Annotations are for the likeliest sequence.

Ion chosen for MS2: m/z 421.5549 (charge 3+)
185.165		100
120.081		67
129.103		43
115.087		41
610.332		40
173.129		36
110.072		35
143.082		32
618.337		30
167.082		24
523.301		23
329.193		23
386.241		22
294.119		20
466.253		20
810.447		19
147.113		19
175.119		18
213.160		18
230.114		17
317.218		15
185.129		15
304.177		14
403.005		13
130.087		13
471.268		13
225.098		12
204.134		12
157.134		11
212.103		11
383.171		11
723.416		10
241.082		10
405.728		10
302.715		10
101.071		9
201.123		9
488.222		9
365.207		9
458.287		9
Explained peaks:
- 147.113: y(1) +K
- 204.134: y(2) +G
- 317.218: y(3) +L
- 213.160: b(2) +VI
- 129.103: y(1)-H2O
- 130.087: y(1)-NH3
- 386.241: y(4)-H3PO4
- 523.301: y(5)-H3PO4
- 610.332: y(6)-H3PO4
- 723.416: y(7)-H3PO4
- 810.447: y(8)-H3PO4
- 405.728: y(8)-H3PO4++
- 185.165: a(2)
- 212.103: AAS-H2O internal
- 230.114: AAS internal
- 110.072: imm(H)
Likeliest peptide: VIAASISHS(+79.97)LGK
Confidence: probable
Other contenders: VIAASIS(+79.97)HSLGK (unlikely)
Modified residues: phosphorylation on S9 | Formula: C52H92N15O19P | Intensity explained: 47% | Cleavages seen: 4 of 11 | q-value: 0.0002 | Source protein: Uncharacterized protein (NCU00068, U9W307) | Taxon: Neurospora crassa | Neutral mass: 1261.643 Da | Residues whose order the peaks leave open: V1-I2, A3-S9

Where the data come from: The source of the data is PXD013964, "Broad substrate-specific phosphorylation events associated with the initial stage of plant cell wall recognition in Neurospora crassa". Species sampled: Neurospora crassa. Recorded for this sample: strain: FGSC 2489; genotype: wild type; medium: Vogel's salts, pre-grown on 2% sucrose; treatment: D-galacturonic acid + L-rhamnose; dose: 1 mM each; time: 2 minute; extract: IMAC phosphopeptide enrichment. Digestion: trypsin. For these measurements the instrument was Q Exactive.